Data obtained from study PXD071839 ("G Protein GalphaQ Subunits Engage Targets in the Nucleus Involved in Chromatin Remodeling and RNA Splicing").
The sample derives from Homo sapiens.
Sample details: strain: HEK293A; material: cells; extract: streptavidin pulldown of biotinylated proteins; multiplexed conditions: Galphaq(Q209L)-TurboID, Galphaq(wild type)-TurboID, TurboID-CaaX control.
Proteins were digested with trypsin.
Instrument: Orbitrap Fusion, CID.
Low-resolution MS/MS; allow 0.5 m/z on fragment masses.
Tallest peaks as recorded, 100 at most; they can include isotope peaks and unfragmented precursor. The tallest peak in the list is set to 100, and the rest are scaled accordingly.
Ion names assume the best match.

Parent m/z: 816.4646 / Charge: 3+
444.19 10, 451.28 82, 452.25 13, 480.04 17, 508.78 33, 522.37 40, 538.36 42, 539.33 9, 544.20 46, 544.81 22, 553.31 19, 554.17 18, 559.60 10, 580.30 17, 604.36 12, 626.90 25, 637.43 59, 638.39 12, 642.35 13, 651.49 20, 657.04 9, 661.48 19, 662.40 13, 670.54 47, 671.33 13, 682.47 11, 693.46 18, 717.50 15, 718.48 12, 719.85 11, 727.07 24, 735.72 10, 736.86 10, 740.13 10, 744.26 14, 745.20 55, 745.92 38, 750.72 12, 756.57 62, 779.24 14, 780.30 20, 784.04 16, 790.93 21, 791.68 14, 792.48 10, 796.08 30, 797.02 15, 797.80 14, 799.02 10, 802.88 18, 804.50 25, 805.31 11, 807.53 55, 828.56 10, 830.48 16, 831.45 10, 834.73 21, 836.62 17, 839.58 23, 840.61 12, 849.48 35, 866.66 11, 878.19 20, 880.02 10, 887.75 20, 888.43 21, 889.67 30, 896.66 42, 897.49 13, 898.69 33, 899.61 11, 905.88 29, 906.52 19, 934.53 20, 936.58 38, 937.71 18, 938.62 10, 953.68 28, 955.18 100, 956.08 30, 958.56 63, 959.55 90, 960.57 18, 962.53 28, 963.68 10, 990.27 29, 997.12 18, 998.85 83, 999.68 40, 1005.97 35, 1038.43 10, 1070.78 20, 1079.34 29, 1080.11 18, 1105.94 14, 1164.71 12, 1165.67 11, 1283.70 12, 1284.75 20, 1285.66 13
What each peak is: {"451.28": "y1 +K(+304.21)", "522.37": "y2 +A", "637.43": "y3 +D", "807.53": "y5 +GL", "936.58": "y6 +E", "1164.71": "y8 +N(+0.98)I", "745.20": "y11^2 +PDI", "717.50": "b4", "830.48": "b5 +L", "1283.70": "b10", "642.35": "b10^2", "756.57": "b12^2 +N(+0.98)I", "849.48": "b14^2 +EG", "998.85": "b17^2 +LDA", "958.56": "b7 or y16^2", "452.25": "y1 iso1", "638.39": "y3 iso1", "831.45": "b5 iso1", "937.71": "y6 iso1", "1165.67": "y8 iso1"}
Candidate: (+304.21)-VQANLGAPDIN(+0.98)IEGLDAK(+304.21)
Probability: 70%
Next best: (+304.21)-VQAN(+0.98)LGAPDINIEGLDAK(+304.21) (10%); (+304.21)-VQ(+0.98)ANLGAPDINIEGLDAK(+304.21) (10%)
Protein match: Neuroblast differentiation-associated protein AHNAK (AHNAK, Q09666)
Protein positions: 5164-5181
Organism: Homo sapiens
Observed mass: 2446.372 Da